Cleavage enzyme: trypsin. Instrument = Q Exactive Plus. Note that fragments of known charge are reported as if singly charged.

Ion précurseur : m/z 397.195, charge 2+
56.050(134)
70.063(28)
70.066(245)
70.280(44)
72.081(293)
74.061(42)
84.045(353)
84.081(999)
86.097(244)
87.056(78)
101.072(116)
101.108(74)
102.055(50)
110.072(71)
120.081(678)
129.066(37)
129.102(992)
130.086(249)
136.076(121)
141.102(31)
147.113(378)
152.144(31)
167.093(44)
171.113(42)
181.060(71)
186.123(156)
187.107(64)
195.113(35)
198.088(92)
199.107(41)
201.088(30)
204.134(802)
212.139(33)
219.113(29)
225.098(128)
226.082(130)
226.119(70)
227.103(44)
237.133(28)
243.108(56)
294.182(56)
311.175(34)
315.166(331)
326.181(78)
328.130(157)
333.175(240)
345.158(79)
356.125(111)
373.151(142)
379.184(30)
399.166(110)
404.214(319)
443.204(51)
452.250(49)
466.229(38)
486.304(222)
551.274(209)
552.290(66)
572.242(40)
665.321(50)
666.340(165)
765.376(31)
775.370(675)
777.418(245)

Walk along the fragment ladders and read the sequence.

The precursor sits at m/z 397.195 with charge 2+, so the neutral mass is 792.375 Da.

y-ion ladder, read starting at the C-terminus, from H2O plus a proton (19.018):
y1 147.113: +128.095 = K
y2 204.134: +57.021 = G
y3 333.175: +129.041 = E
y4 404.214: +71.039 = A
y5 551.274: +147.060 = F
y6 665.321: +114.047 = N
MH+ minus the last y ion: 128.06 = Q

The matching sequence is QNFAEGK, which has a calculated mass of 792.377 Da.

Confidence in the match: 0.99
What each peak is:
84.045: imm(E-H2O)
84.081: imm(K-NH3)
87.056: imm(N)
101.072: a1+
101.108: imm(K)
102.055: imm(E)
120.081: imm(F)
129.102: y1-H2O+
130.086: y1-NH3+
147.113: y1+
186.123: y2-H2O+
187.107: y2-NH3+
204.134: y2+
225.098: b2-H2O+
226.082: b2-NH3+
243.108: b2+
315.166: y3-H2O+
333.175: y3+
373.151: b3-NH3+
404.214: y4+
443.204: b4-H2O+
551.274: y5+
572.242: b5-H2O+
665.321: y6+